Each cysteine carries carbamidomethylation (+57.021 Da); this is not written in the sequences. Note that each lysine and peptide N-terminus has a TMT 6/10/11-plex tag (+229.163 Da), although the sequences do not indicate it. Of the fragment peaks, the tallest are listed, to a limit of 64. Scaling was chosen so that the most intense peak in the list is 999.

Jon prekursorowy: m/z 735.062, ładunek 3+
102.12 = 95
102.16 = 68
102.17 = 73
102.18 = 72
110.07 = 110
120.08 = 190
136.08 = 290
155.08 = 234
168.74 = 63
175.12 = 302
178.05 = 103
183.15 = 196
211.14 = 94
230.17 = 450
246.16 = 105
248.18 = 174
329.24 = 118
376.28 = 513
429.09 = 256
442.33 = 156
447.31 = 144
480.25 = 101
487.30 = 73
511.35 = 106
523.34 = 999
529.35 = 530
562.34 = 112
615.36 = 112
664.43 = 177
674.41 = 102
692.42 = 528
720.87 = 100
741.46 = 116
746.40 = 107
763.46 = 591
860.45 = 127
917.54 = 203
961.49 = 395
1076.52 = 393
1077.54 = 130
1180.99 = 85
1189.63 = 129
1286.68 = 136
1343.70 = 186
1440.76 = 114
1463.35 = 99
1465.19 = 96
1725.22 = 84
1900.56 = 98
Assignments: 175.12: y1 +R, 246.16: y2 +A, 487.30: y4 +QL, 615.36: y5 +Q, 746.40: y6 +M, 860.45: y7 +N, 961.49: y8 +T, 1076.52: y9 +D, 720.87: y13^2+, 329.24: b1 +V, 442.33: b2 +L, 529.35: b3 +S, 692.42: b4 +Y, 763.46: b5 +A, 917.54: b7 +PG, 511.35: b3-18, 674.41: b4-18, 1440.76: b12-17, 155.08: internal-PG, 183.15: internal-PL-28, 211.14: internal-PL, 480.25: internal-PGPLD, 136.08: immonium Y, 230.17: whole tag
Rank 1: VLSYAPGPLDTNMQQLAR 99%
Mods: only the fixed ones | Intensity explained: 56% | Stretches of unproven order: P6-G7, P8-L9, Q15-L16

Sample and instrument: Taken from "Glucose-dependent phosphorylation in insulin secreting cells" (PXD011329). Species sampled: Rattus norvegicus. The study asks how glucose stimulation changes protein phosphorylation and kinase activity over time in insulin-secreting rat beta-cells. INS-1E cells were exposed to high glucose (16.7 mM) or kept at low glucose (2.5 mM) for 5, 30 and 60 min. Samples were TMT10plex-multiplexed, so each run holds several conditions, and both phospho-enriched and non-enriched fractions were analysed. Conditions of this sample: strain: INS-1E; material: cell lysate; medium: Krebs-Ringer bicarbonate HEPES buffer; multiplexed conditions: high glucose 16.7 mM and low glucose 2.5 mM at 5, 30 and 60 min. The digest was prepared with trypsin. These spectra were measured on LTQ Orbitrap Elite.